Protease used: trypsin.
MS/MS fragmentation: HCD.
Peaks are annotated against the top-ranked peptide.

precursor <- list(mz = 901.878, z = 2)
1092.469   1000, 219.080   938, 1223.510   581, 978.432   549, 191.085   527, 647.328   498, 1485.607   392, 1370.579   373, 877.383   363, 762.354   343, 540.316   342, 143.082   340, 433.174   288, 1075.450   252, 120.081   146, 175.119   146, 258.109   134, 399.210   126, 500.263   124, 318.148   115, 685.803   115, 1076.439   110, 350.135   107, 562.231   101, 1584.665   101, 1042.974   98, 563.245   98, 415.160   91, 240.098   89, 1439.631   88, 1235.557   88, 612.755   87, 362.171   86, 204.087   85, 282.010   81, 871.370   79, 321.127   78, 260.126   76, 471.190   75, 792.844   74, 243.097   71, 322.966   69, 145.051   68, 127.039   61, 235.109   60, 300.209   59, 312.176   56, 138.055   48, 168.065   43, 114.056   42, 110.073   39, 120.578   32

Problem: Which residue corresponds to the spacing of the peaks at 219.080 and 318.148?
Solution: Taking the difference yields 99.068, in agreement with valine (V), residue mass 99.068.

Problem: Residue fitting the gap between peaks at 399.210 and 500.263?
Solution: The residue mass of threonine (T) is 101.048, which matches the gap of 101.053.

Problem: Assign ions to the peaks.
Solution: {"1092.469": "y9", "219.080": "b2", "1223.510": "y10", "978.432": "y8", "191.085": "a2", "647.328": "y5", "1485.607": "y12", "1370.579": "y11", "877.383": "y7", "762.354": "y6", "433.174": "b4", "1075.450": "y9-NH3", "120.081": "Imm-F", "175.119": "y1", "399.210": "y3", "500.263": "y4", "318.148": "b3", "685.803": "y11^2+", "562.231": "b5-H2O", "1584.665": "y13", "415.160": "b4-H2O", "362.171": "int(VDF)", "792.844": "y13^2+", "312.176": "y2", "110.073": "Imm-H"}

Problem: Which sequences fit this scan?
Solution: SMVDFMNTDN(+0.98)FTSHR
Conf.: near certain, 99%

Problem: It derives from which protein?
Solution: Noelin (OLFM1, Q99784), residues 279 to 293.